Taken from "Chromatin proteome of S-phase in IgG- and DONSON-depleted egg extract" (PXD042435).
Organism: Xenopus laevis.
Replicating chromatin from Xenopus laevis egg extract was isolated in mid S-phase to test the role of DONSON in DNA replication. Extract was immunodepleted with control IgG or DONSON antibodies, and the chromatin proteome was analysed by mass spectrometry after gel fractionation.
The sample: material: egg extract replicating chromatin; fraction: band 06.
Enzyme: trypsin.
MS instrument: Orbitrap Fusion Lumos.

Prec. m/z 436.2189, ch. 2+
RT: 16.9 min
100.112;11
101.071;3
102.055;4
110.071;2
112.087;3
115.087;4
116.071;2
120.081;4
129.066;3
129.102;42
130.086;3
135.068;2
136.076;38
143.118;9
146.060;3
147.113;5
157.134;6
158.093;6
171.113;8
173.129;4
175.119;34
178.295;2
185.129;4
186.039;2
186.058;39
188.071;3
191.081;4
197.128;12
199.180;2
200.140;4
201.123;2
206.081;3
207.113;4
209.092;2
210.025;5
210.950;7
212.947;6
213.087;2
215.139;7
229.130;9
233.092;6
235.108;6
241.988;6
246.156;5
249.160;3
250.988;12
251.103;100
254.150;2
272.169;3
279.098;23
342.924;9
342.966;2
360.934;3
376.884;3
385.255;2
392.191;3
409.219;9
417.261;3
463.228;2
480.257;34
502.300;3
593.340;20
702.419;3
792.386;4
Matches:
1. DYIAYAR - 0.95
Mods: none
Monoisotopic mass: 870.4236 Da
Explained intensity: 53%
Cleavages seen: 5 of 6
Assignments:
mz,ion
175.119,y1
246.156,y2
409.219,y3
480.257,y4
593.340,y5
279.098,b2
158.093,y1-NH3
229.130,y2-NH3
392.191,y3-NH3
463.228,y4-NH3
251.103,a2
157.134,internal IA-CO
185.129,internal IA
207.113,internal AY-CO
235.108,internal AY
112.087,imm. R-NH3
136.076,imm. Y